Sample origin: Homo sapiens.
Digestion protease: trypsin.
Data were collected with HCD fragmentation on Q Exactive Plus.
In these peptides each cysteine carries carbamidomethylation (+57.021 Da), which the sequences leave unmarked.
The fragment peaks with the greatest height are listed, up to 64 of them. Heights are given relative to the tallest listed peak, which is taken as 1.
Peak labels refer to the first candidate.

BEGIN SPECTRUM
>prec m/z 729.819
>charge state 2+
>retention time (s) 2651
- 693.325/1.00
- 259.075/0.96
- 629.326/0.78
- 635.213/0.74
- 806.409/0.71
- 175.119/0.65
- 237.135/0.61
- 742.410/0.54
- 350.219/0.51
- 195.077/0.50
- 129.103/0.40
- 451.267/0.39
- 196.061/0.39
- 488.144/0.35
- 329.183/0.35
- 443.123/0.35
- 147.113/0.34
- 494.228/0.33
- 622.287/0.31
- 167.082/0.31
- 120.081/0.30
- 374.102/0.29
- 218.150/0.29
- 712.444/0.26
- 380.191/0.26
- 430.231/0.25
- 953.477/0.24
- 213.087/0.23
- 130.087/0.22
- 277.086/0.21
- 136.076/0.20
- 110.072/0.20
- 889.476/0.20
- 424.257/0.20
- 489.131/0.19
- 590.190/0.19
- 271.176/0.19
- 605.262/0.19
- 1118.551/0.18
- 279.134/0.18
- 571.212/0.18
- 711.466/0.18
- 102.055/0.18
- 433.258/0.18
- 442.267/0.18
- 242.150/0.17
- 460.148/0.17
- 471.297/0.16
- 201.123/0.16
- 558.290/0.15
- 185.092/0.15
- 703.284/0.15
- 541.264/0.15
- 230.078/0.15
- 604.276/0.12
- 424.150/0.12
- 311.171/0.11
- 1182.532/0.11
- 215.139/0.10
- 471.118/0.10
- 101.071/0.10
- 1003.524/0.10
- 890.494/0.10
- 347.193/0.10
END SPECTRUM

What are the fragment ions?
147.113 [y1 +K], 218.150 [y2 +A], 347.193 [y3 +E], 494.228 [y4 +M(+15.99)], 622.287 [y5 +Q], 693.325 [y6 +A], 806.409 [y7 +L], 953.477 [y8 +F], 277.086 [b2 +EM(+15.99)], 129.103 [y1-18], 130.087 [y1-17], 201.123 [y2-17], 329.183 [y3-18], 430.231 [y4-64], 558.290 [y5-64], 604.276 [y5-18], 605.262 [y5-17], 629.326 [y6-64], 742.410 [y7-64], 889.476 [y8-64], 1003.524 [y9-64], 1118.551 [y10-64], 213.087 [b2-64], 259.075 [b2-18], 374.102 [b3-18], 488.144 [b4-18], 489.131 [b4-17], 635.213 [b5-18], 102.055 [a1], 230.078 [internal DN], 101.071 [imm. Q], 120.081 [imm. F]

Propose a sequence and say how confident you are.
EM(+15.99)DNFLAQM(+15.99)EAK
Chance of being right: 0.99

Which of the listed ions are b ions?
b2.

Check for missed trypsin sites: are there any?
Missed sites: 0.

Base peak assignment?
m/z 693.325 represents y6, namely the last 6 residues (AQMEAK), charge 1+.